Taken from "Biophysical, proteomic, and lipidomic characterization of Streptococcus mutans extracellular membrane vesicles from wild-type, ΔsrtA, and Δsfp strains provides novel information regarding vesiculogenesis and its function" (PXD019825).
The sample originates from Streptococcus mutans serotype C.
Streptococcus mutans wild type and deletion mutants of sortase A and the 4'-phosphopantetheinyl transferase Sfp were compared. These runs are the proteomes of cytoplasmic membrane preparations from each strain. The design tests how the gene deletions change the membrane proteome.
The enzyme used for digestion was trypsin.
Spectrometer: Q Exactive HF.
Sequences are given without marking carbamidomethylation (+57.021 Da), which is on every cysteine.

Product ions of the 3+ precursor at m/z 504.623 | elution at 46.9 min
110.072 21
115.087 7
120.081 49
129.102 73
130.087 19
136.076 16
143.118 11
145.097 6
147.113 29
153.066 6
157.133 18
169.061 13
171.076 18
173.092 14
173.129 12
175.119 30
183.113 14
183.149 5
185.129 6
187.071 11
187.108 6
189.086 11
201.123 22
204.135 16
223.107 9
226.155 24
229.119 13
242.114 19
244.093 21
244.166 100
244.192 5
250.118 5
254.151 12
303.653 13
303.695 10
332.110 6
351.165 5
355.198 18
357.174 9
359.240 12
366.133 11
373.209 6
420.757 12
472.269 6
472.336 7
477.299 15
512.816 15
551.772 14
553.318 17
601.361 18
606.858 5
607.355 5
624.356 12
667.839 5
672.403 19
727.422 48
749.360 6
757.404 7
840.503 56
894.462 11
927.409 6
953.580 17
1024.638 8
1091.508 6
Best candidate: EGLSTAIIGRPNVGK - confident, 99%
PTMs: none; Monoisotopic mass: 1510.8467 Da; Explained intensity: 31%; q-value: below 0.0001; Species: Streptococcus mutans; Order taken from the database: E1-G2, S4-T5, G9-V13
Annotated peaks:
110.072 21 n/a
115.087 7 n/a
120.081 49 n/a
129.102 73 y1-H2O
130.087 19 y1-NH3
136.076 16 n/a
143.118 11 n/a
145.097 6 n/a
147.113 29 y1
153.066 6 n/a
157.133 18 n/a
169.061 13 b2-H2O
171.076 18 n/a
173.092 14 n/a
173.129 12 n/a
175.119 30 n/a
183.113 14 n/a
183.149 5 n/a
185.129 6 n/a
187.071 11 b2
187.108 6 y2-NH3
189.086 11 n/a
201.123 22 n/a
204.135 16 y2
223.107 9 n/a
226.155 24 n/a
229.119 13 n/a
242.114 19 n/a
244.093 21 n/a
244.166 100 n/a
244.192 5 n/a
250.118 5 n/a
254.151 12 n/a
303.653 13 n/a
303.695 10 n/a
332.110 6 n/a
351.165 5 n/a
355.198 18 n/a
357.174 9 n/a
359.240 12 n/a
366.133 11 n/a
373.209 6 int(LSTA)
420.757 12 y8^2+
472.269 6 n/a
472.336 7 n/a
477.299 15 y9^2+
512.816 15 y10^2+
551.772 14 n/a
553.318 17 n/a
601.361 18 n/a
606.858 5 y12^2+
607.355 5 y12^2+ M+1
624.356 12 n/a
667.839 5 n/a
672.403 19 n/a
727.422 48 y7
749.360 6 n/a
757.404 7 n/a
840.503 56 y8
894.462 11 n/a
927.409 6 n/a
953.580 17 n/a
1024.638 8 n/a
1091.508 6 n/a